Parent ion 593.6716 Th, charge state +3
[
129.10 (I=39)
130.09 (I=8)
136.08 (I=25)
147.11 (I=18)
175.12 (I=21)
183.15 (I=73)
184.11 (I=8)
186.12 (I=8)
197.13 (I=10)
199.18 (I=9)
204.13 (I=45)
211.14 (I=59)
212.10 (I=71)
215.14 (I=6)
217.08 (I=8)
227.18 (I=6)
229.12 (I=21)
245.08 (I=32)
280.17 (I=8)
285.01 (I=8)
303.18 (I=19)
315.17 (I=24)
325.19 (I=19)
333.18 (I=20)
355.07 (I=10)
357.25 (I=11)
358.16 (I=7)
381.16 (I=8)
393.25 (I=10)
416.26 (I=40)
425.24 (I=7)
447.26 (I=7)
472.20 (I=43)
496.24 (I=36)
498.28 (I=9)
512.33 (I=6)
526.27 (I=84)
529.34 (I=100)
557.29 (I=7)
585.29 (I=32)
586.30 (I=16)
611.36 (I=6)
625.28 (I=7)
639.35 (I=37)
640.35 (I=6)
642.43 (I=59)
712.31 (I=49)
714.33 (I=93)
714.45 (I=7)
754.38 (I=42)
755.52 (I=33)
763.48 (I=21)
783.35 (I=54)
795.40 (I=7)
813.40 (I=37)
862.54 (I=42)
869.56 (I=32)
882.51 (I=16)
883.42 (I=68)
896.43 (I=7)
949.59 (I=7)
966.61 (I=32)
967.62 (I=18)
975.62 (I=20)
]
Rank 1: (cam)-TPTDLEVPNLLLLQR - 0.60 / TPTD(cam)LEVPNLLLLQR - 0.10
These differ only in where the modification sits.
Measured neutral mass: 1777.993 Da
Peak assignments (top candidate):
175.12: y1
303.18: y2
325.19: internal-PNL
358.16: internal-DLE
416.26: y3
472.20: b4
512.33: y4-NH3
529.34: y4
557.29: a5
585.29: b5
586.30: b5 M+1
642.43: y5
714.33: b6
755.52: y6
795.40: b7-H2O
813.40: b7
869.56: y7
949.59: y8-NH3
966.61: y8
967.62: y8 M+1

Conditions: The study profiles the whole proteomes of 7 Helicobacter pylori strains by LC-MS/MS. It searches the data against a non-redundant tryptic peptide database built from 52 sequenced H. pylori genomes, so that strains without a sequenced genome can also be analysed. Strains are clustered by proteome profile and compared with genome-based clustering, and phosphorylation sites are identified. Sample conditions: organism: Helicobacter pylori. Digestion: trypsin.